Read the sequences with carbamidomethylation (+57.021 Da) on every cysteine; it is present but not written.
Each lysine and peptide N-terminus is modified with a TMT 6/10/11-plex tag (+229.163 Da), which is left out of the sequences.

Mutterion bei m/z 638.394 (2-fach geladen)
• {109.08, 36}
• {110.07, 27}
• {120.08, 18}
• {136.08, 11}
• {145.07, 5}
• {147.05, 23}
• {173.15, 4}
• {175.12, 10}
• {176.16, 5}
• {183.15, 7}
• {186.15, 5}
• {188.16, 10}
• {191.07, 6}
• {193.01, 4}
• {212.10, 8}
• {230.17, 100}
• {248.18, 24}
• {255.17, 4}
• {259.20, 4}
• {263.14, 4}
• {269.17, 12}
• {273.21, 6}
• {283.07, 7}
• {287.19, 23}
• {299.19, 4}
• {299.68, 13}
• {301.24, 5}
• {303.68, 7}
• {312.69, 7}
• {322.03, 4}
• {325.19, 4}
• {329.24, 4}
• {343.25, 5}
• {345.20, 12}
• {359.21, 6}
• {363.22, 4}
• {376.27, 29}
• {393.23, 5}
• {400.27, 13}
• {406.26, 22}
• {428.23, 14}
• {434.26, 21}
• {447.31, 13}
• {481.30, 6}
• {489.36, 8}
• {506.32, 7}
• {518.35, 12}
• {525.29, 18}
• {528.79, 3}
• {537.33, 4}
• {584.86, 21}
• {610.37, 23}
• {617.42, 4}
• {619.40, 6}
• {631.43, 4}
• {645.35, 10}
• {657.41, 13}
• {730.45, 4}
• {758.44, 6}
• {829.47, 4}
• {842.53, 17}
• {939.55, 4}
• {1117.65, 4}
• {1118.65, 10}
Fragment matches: 376.27 = y(1), 447.31 = y(2), 518.35 = y(3), 631.43 = y(4), 842.53 = y(6), 287.19 = b(1), 434.26 = b(2), 645.35 = b(4), 758.44 = b(5), 829.47 = b(6), 259.20 = a(1), 406.26 = a(2), 730.45 = a(5), 325.19 = PNI internal, 120.08 = immonium F, 230.17 = whole tag
Putative peptide: GFPNIAAK 99%
Chemical formula: C54[13C]8H100N12[15N]2O14
Theoretical neutral mass: 1274.7753 Da
Explained intensity: 39%
Bond coverage: 6 of 7
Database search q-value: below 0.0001
Source protein: Far upstream element (FUSE) binding protein 3 (Fubp3, Q3TIX6)
Organism: Mus musculus
Measured neutral mass: 1274.773 Da
Order not fixed by the main ion series: P3-N4

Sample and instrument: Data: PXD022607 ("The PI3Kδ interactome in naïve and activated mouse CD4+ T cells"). The sample was prepared from Mus musculus. Sample details: material: CD4+ T cell blasts; extract: streptavidin affinity purification; mixed: p110δ-AviTag vs control pull-down, unstimulated vs TCR-stimulated. Peptides were generated by digestion with trypsin. The spectra come from Q Exactive Plus, and fragmentation was by HCD.